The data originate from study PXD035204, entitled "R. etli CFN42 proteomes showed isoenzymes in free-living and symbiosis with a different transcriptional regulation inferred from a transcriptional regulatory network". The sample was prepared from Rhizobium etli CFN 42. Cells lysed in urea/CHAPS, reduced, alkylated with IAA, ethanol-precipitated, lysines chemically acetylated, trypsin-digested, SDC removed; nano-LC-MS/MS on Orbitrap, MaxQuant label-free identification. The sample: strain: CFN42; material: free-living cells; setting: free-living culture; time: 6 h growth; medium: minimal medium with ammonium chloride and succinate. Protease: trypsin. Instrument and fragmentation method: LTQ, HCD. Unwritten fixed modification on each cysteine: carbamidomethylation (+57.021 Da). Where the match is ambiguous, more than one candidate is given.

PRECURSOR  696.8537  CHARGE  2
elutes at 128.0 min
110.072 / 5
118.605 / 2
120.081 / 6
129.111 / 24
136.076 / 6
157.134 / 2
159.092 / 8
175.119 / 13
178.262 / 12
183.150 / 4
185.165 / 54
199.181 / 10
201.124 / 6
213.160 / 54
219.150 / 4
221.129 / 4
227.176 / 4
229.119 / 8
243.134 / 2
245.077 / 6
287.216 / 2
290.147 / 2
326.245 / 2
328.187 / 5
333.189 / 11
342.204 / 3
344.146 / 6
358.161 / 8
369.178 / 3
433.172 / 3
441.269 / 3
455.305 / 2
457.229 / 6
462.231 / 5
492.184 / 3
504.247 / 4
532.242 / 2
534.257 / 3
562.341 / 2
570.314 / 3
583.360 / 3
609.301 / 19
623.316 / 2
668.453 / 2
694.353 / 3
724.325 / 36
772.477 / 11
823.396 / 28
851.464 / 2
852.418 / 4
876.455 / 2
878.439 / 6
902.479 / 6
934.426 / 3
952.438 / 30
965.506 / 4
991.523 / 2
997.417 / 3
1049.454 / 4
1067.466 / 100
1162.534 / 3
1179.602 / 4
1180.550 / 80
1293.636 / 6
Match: VLIDEVDFEGTR
Match confidence: 99%
Mods: none; Formula: C61H97N15O22; Calculated monoisotopic mass: 1391.6933 Da; Precursor error: -0.3 ppm; Explained intensity: 77%; Bonds covered: 10 of 11; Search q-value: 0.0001; Observed mass: 1391.693 Da; Order not shown by the fragments: G10-T11
What each peak is: [(120.081, "imm F"), (175.119, "y(1)"), (185.165, "a(2)"), (199.181, "int(LI-CO)"), (201.124, "int(ID-CO)"), (213.160, "b(2)"), (227.176, "int(LI)"), (229.119, "int(ID)"), (245.077, "int(DE)"), (326.245, "b(3)"), (333.189, "y(3)"), (342.204, "int(LID)"), (344.146, "int(DEV)"), (358.161, "int(IDE)"), (441.269, "b(4)"), (457.229, "int(IDEV)"), (462.231, "y(4)"), (570.314, "b(5)"), (609.301, "y(5)"), (724.325, "y(6)"), (823.396, "y(7)"), (934.426, "y(8)-H2O"), (952.438, "y(8)"), (1049.454, "y(9)-H2O"), (1067.466, "y(9)"), (1162.534, "y(10)-H2O"), (1180.550, "y(10)"), (1293.636, "y(11)")]